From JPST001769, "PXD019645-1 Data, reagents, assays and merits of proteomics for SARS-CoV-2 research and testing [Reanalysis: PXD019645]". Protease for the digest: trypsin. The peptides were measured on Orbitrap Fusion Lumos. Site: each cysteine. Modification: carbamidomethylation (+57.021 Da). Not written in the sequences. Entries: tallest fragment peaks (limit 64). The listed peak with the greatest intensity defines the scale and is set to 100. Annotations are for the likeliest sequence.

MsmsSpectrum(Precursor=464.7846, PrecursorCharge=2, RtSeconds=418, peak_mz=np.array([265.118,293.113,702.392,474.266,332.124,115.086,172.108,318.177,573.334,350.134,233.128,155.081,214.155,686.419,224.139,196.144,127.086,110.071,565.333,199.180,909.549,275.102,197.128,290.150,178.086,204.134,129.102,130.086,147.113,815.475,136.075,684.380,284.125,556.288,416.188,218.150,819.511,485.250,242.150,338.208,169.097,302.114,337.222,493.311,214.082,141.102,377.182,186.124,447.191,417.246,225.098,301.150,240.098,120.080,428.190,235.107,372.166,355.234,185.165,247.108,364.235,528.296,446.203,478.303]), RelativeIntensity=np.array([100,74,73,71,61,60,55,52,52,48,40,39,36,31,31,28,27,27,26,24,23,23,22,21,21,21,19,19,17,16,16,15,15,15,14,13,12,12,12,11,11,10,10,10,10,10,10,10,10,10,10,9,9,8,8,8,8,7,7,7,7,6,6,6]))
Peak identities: {"147.11": "y1 +K", "218.15": "y2 +A", "478.30": "y4 +FL", "565.33": "y5 +S", "702.39": "y6 +H", "815.48": "y7 +L", "364.24": "b3 +LLH", "129.10": "y1-H2O", "130.09": "y1-NH3", "684.38": "y6-H2O", "199.18": "a2", "110.07": "immonium H", "120.08": "immonium F"}
Possible identities:
  LLHSFLAK | confident
PTMs: none | Elemental formula: C45H73N11O10 | Monoisotopic mass: 927.5542 Da | Precursor mass error: +0.5 ppm | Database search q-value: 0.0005 | Stretches of unproven order: F5-L6